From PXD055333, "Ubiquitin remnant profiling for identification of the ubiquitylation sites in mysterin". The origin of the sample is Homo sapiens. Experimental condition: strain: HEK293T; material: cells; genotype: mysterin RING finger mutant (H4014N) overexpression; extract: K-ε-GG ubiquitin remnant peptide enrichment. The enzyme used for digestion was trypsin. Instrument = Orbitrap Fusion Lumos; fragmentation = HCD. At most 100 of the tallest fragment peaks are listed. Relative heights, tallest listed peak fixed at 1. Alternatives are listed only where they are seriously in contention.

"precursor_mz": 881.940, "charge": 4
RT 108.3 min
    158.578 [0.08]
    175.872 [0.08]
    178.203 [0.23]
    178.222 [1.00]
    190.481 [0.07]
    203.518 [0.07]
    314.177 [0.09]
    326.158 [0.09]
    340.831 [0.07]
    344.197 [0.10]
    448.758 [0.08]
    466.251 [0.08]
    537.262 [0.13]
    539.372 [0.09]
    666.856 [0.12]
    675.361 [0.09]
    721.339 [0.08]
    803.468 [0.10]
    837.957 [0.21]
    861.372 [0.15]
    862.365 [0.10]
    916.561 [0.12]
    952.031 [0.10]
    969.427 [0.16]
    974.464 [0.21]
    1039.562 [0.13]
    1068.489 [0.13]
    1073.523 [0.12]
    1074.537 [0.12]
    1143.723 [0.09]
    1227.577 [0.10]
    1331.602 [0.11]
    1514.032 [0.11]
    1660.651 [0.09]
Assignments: y6 at 803.468 | y7 +L at 916.561 | y14(2+) at 837.957 | b8 at 861.372 | b9 +L at 974.464 | b10 +V at 1073.523 | b10(2+) at 537.262 | b12 +EE at 1331.602 | y3-NH3 at 344.197
Shortlist:
- HSSSTVFDLVEEYENIC[Carbamidomethyl]GSQVNILSK[GG]IVSR (prob. 60%)
Observed mass: 3523.731 Da